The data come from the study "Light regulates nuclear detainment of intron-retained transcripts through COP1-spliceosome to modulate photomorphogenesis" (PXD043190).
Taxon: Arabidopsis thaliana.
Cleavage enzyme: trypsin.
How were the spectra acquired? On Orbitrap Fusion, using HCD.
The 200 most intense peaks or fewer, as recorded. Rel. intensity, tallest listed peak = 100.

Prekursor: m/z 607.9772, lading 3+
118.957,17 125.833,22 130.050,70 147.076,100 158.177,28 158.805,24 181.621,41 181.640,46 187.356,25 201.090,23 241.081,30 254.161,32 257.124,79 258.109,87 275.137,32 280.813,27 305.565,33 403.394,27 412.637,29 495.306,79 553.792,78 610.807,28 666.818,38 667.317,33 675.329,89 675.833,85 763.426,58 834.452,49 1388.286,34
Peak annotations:
147.08,y1
275.14,y2
254.16,b2
495.31,b4
763.43,b7
834.45,b8
553.79,b11 2+
610.81,b12 2+
675.33,b13 2+
130.05,y1-NH3
257.12,y2-H2O
258.11,y2-NH3
666.82,b13-NH3 2+
667.32,b13-NH3 2+ 13C
675.83,b13 2+ 13C
Call: RPQLPGNASNANEVVQQ
ID confidence: near certain, 99%
Calculated mass: 1820.9129 Da | Mass error: -1.7 ppm | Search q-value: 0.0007 | Protein: DEAD-box ATP-dependent RNA helicase 12 (RH12, Q9M2E0) | Neutral mass: 1820.910 Da | Specificity: one end was not made by the enzyme